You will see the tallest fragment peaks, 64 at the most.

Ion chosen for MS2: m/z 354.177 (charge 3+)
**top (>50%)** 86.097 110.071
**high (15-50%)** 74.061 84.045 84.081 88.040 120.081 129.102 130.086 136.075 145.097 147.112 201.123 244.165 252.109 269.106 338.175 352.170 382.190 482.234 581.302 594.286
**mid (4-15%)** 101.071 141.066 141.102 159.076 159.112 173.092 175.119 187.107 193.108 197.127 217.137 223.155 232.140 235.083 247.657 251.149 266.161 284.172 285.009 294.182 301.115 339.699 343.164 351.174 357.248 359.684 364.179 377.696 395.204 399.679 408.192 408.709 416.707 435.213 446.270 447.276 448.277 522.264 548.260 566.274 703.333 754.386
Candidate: DLNHVSYGR 0.99
Modified residues: none
Formula: C45H69N15O15
Explained intensity: 38%
Bonds covered: 7 of 8
Protein: glutamate dehydrogenase [NAD(P)(+)] (100123602, A0A7M7GH58)
Residues: 436-444
Species: Nasonia vitripennis
Labelled peaks: 175.119 (y1), 232.140 (y2), 395.204 (y3), 482.234 (y4), 581.302 (y5), 359.684 (y6 2+), 416.707 (y7 2+), 343.164 (b3), 351.174 (y6-NH3 2+), 408.192 (y7-NH3 2+), 88.040 (a1), 201.123 (a2), 86.097 (imm L/I), 110.071 (imm H), 136.075 (imm Y)
Probably mixed in: HMLPSHLPK [z=3] - 147.112 (y1), 244.165 (y2), 269.106 (b2), 357.248 (y3), 382.190 (b3), 566.274 (b5), 703.333 (b6)

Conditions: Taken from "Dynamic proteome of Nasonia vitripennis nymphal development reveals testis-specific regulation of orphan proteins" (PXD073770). Sample origin: Nasonia vitripennis. Enzyme: trypsin. The experiment used Q Exactive HF as its mass spectrometer.